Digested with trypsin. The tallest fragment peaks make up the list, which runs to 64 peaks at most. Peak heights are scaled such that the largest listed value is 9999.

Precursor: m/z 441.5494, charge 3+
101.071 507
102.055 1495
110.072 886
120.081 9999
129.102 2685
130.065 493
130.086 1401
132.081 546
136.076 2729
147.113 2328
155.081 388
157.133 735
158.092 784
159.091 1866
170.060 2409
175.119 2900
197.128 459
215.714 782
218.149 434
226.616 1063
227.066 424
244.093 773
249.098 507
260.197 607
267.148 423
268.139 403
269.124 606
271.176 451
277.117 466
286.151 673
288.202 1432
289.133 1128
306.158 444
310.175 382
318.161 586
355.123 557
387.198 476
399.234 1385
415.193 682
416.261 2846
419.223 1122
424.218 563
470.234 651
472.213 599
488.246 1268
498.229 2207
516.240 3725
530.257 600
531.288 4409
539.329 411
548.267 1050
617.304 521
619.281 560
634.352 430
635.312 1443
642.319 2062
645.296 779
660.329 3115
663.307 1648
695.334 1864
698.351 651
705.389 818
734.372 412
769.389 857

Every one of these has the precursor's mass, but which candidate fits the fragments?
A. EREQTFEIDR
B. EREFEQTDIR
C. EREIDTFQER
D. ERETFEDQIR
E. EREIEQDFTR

D fits best.

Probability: 0.99
Interpreted peaks:
  101.071 imm(Q)
  102.055 a1
  120.081 imm(F)
  158.092 y1-NH3
  175.119 y1
  244.093 int. DQ
  268.139 b2-H2O
  269.124 b2-NH3
  271.176 y2-NH3
  277.117 int. FE
  286.151 b2
  288.202 y2
  387.198 a3
  399.234 y3-NH3
  415.193 b3
  416.261 y3
  488.246 a4
  498.229 b4-H2O
  516.240 b4
  531.288 y4
  635.312 a5
  642.319 y5-H2O
  645.296 b5-H2O
  660.329 y5
  663.307 b5